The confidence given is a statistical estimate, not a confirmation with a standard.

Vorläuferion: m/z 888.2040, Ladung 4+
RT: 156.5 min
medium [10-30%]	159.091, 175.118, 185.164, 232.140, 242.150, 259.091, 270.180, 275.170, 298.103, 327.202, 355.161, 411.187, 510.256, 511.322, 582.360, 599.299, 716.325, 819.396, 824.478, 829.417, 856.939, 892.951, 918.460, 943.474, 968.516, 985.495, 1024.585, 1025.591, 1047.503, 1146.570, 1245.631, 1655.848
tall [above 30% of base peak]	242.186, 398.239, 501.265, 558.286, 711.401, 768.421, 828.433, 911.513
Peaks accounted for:
819.40	y(6)
918.46	y(7)
1047.50	y(8)
1146.57	y(9)
1245.63	y(10)
1655.85	y(14)
828.43	y(14)^2
892.95	y(15)^2
943.47	y(16)^2
270.18	b(2)
327.20	b(3)
398.24	b(4)
511.32	b(5)
582.36	b(6)
242.19	a(2)
242.15	IGA internal
159.09	immonium W
Proposed peptides: {"(cam)-VIGALAYGTGYGALNWTEPALEVVEVC(cam)RPC(cam)VK": 0.40, "other": 0.60}

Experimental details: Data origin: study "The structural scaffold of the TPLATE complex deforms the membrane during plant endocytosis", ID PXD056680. Sample from Arabidopsis thaliana. Cleavage enzyme: trypsin.